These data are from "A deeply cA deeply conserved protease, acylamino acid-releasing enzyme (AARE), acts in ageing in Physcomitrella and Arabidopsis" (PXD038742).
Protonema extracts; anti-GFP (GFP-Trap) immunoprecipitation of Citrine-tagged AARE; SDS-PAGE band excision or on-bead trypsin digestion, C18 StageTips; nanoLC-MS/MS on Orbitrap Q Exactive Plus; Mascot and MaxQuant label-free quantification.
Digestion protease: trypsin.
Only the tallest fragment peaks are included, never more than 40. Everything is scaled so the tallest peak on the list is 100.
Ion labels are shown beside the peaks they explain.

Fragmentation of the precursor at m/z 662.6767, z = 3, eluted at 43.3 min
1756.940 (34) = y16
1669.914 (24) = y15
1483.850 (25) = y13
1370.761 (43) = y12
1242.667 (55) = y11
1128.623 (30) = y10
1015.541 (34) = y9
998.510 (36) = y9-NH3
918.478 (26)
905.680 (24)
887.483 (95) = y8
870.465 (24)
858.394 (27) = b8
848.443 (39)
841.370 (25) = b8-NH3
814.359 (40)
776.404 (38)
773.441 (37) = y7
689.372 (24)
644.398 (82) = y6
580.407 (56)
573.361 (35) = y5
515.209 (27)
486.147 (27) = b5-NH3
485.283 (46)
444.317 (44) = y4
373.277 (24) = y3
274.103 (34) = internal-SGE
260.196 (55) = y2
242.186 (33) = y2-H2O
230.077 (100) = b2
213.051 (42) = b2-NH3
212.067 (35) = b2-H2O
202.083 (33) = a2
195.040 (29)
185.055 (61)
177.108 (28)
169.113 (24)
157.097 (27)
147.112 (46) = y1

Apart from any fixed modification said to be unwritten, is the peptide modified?
No.

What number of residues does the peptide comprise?
A total of 18 residues.

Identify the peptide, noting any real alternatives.
DNSGEIKNLQNEAEAILK [99%]